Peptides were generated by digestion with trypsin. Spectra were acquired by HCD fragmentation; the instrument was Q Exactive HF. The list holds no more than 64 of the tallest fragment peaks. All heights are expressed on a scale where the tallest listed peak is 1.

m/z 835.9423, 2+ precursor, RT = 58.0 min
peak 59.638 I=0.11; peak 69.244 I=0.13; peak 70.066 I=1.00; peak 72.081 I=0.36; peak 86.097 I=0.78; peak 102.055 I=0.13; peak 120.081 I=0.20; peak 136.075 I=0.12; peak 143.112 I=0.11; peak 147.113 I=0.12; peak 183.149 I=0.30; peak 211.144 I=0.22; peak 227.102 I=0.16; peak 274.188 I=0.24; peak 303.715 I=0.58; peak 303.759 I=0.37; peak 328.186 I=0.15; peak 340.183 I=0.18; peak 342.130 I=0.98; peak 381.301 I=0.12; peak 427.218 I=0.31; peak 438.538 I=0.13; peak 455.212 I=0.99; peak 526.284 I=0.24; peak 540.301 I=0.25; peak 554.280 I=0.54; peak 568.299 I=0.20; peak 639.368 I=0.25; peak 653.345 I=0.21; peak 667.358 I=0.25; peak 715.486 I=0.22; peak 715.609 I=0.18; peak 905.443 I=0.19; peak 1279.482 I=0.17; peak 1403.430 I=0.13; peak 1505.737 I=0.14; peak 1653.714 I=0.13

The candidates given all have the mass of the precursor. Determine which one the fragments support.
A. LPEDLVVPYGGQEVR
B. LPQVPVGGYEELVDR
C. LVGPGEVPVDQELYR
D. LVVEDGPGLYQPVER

The answer is A.

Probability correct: 99%
Explained peaks: imm. P at 70.066, imm. V at 72.081, imm. L/I at 86.097, imm. E at 102.055, imm. Y at 136.075, a2+ at 183.149, b2+ at 211.144, int(PE) at 227.102, y2+ at 274.188, int(DLV) at 328.186, b3+ at 340.183, int(PED) at 342.130, a4+ at 427.218, b4+ at 455.212, a5+ at 540.301, int(PEDLV) at 554.280, b5+ at 568.299, a6+ at 639.368, int(PEDLVV) at 653.345, b6+ at 667.358, y8+ at 905.443